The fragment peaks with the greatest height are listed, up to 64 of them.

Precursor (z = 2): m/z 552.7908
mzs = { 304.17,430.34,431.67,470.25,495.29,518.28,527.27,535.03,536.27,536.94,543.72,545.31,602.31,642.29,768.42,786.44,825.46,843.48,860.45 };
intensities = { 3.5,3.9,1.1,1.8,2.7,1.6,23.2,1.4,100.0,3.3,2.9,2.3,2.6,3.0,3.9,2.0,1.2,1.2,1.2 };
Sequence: unassigned
Observed mass: 1103.567 Da

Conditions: Sample organism: Homo sapiens. Sample details: run type: fraction series; strain: Jurkat; material: cells; health: T-cell acute lymphoblastic leukemia cell line; time: 4 hours; tmt channels: vehicle (DMSO) x3, ALV1 1 µM, ALV2 1 µM; fraction: 4. The proteins had been digested by trypsin. Which instrument and fragmentation? Orbitrap Fusion Lumos and CID. Fragment masses are of low resolution, good to about 0.5 m/z.